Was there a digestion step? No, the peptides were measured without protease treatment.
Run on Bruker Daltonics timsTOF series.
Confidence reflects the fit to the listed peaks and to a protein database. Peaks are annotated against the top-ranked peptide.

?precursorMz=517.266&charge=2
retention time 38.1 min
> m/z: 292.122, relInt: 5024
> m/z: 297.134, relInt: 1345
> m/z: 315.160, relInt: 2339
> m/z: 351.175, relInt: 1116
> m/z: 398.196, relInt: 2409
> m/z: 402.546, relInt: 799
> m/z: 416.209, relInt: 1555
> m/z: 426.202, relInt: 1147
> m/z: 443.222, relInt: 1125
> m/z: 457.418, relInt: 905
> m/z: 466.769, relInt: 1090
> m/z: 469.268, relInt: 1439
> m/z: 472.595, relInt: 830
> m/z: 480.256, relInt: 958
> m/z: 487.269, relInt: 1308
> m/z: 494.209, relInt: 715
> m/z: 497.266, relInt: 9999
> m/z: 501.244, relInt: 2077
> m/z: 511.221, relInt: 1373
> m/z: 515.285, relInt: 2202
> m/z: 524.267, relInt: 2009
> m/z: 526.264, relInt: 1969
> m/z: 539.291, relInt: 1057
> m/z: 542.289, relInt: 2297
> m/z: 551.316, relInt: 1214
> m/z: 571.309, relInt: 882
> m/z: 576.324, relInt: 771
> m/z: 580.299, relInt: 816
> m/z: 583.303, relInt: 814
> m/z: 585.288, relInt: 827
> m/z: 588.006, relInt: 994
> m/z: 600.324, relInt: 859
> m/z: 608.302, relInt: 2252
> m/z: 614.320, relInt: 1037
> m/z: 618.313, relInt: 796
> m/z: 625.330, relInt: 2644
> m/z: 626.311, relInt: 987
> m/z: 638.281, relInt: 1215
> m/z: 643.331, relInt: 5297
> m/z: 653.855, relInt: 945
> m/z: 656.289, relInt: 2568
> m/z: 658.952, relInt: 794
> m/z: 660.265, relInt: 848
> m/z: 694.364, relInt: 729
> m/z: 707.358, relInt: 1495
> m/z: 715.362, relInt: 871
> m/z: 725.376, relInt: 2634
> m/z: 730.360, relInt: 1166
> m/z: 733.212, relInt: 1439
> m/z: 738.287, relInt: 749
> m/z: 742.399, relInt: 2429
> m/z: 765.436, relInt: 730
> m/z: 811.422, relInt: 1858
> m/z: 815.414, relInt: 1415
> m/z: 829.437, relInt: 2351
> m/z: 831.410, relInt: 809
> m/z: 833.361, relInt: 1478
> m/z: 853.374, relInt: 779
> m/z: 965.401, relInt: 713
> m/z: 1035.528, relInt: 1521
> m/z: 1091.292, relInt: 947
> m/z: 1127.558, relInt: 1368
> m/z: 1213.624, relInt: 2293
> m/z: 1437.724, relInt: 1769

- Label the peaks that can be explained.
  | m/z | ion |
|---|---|
| 292.122 | y2 |
| 618.313 | y5 |
| 315.160 | b3 |
| 416.209 | b4 |
| 515.285 | b5 |
| 643.331 | b6 |
| 742.399 | b7 |
| 829.437 | b8 |
| 501.244 | y4-H2O |
| 815.414 | y7-H2O |
| 398.196 | b4-H2O |
| 497.266 | b5-H2O |
| 625.330 | b6-H2O |
| 626.311 | b6-NH3 |
| 725.376 | b7-NH3 |
| 811.422 | b8-H2O |
| 443.222 | NTVQ internal |

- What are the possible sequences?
  SLNTVQVSW, very high

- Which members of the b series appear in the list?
  b3, b4, b5, b6, b7 and b8.